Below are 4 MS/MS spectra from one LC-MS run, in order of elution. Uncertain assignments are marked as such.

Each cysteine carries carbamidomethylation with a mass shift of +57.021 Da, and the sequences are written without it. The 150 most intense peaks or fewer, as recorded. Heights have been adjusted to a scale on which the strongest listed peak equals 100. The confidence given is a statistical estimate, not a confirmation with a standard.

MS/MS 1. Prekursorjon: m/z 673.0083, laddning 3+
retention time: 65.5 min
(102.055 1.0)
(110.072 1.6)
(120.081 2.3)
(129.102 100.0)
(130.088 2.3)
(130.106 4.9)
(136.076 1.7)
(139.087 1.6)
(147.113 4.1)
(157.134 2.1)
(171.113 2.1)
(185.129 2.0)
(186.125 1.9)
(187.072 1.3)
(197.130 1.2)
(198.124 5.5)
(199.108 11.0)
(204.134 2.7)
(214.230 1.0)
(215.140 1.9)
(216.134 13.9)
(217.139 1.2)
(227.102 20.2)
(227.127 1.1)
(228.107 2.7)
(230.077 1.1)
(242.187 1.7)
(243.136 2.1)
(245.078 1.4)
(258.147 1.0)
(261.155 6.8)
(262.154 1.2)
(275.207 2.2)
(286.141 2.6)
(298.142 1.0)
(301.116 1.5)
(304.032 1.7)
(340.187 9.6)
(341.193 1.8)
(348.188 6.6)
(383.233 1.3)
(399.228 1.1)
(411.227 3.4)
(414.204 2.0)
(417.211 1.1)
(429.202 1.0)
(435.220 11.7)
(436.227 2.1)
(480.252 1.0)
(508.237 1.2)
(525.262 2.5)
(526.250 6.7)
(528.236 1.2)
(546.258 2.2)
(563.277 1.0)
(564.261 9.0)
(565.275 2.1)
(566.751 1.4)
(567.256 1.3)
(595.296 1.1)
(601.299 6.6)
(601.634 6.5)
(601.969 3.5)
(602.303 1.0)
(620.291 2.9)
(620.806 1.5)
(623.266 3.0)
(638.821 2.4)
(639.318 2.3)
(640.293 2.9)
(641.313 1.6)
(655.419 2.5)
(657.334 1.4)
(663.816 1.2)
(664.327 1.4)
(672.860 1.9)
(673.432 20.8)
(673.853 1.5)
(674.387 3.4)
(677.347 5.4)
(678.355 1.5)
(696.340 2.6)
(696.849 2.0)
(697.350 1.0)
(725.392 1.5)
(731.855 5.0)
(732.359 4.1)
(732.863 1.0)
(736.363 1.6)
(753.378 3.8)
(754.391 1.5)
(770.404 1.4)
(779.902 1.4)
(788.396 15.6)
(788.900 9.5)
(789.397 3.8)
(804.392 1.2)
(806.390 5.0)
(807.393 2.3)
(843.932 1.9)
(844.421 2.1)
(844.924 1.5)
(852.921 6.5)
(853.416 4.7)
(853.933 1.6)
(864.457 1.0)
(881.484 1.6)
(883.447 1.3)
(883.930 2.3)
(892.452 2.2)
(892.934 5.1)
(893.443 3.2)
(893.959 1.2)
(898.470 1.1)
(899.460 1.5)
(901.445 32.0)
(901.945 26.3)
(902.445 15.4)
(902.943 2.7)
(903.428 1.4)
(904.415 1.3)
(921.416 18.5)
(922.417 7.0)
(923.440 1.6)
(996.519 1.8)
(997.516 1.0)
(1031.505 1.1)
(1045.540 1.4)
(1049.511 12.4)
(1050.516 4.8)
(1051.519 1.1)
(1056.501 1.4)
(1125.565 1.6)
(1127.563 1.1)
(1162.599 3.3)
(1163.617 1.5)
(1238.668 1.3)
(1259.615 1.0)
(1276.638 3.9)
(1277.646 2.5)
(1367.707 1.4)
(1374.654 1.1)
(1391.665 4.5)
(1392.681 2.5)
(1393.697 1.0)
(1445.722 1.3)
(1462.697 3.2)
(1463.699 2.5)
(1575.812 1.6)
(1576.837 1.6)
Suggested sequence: unknown
Measured neutral mass: 2016.003 Da

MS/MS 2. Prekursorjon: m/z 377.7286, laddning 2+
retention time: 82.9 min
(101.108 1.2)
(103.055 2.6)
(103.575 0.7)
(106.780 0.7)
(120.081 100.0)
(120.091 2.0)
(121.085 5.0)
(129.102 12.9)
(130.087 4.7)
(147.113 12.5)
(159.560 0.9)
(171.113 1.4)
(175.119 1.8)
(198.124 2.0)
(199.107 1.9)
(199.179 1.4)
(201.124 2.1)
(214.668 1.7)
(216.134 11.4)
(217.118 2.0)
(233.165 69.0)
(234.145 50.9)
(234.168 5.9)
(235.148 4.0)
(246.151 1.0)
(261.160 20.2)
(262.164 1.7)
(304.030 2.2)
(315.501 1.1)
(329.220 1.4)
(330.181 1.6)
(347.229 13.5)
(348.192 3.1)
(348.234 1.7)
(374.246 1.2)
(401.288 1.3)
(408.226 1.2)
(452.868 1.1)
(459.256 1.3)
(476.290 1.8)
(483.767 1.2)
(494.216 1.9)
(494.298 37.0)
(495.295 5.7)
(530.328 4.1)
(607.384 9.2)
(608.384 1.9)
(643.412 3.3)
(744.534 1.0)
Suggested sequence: unassigned
Measured neutral mass: 753.443 Da

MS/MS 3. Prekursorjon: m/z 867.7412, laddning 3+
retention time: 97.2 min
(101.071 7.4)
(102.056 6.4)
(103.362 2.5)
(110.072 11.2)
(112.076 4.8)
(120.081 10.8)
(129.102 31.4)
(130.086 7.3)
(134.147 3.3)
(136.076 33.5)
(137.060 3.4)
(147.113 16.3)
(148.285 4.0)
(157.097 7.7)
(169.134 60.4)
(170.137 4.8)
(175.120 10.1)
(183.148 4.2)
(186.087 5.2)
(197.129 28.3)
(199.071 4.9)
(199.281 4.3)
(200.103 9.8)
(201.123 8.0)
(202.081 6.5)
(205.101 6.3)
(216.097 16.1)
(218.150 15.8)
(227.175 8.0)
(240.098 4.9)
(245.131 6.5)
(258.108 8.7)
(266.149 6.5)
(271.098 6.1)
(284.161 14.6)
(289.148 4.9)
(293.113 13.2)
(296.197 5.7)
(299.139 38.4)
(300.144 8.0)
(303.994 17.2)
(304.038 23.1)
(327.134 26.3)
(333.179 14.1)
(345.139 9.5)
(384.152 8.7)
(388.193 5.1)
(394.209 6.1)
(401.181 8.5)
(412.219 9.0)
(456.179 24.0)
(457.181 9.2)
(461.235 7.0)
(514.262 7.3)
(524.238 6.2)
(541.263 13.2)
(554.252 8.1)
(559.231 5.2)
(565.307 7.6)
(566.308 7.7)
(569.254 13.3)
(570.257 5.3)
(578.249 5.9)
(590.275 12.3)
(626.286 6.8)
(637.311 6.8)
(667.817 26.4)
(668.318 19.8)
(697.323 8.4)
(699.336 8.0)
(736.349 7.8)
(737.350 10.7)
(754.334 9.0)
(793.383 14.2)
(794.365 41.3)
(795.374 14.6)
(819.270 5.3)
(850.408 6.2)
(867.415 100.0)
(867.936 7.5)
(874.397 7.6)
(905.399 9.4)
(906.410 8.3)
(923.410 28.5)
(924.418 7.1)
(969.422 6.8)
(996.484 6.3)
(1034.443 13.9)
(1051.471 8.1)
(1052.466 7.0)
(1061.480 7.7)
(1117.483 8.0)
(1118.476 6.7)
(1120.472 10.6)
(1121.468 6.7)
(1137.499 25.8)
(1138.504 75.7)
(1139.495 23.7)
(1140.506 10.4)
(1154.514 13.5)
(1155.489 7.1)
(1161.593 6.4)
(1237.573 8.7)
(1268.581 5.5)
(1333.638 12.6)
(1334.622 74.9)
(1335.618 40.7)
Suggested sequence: unassigned
Measured neutral mass: 2600.202 Da

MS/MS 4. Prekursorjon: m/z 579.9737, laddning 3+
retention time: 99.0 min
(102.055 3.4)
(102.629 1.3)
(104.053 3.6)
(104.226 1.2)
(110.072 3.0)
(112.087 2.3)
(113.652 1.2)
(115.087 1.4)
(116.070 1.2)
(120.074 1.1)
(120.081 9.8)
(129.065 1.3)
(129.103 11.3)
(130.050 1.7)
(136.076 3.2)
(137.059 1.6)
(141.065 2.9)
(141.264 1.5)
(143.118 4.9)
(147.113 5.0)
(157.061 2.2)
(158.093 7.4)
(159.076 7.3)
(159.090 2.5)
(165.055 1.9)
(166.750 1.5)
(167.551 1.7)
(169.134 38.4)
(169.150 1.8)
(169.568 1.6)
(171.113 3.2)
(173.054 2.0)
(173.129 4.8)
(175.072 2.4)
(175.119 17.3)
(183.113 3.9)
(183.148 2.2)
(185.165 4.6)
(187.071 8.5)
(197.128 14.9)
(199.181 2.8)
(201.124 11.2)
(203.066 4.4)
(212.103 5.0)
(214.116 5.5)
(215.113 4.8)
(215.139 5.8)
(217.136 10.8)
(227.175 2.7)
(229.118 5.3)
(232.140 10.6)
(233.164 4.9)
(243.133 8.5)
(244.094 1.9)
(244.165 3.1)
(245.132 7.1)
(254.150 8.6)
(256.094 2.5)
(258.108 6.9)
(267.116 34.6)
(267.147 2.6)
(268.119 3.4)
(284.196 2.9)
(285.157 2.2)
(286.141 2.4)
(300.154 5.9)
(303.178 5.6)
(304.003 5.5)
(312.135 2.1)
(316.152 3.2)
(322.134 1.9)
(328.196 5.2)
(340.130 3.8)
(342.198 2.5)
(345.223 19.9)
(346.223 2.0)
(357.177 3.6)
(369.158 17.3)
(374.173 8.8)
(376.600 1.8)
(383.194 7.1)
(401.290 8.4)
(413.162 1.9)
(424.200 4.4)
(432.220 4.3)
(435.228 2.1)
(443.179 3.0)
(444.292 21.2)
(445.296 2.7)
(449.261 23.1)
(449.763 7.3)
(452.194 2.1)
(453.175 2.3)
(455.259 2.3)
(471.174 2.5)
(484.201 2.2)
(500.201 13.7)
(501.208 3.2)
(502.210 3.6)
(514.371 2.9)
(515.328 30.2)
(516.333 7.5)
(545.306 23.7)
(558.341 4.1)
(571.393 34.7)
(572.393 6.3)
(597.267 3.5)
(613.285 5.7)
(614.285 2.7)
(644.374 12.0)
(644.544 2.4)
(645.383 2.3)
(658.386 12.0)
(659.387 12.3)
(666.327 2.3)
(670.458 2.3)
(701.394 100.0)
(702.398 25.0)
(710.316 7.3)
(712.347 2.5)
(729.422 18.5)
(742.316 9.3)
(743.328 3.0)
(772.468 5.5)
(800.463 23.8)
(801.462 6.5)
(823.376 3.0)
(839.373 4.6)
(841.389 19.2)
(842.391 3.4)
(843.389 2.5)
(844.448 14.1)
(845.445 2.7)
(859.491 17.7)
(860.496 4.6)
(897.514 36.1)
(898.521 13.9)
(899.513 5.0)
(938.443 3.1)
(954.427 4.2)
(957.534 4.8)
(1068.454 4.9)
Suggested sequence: not identified
Measured neutral mass: 1736.899 Da

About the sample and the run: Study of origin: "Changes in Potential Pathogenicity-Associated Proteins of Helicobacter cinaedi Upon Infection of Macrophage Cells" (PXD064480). Species sampled: Helicobacter cinaedi CCUG 18818 = ATCC BAA-847. Recorded for this sample: strain: ATCC BAA-847. Cleavage enzyme: trypsin. Run on Q Exactive HF.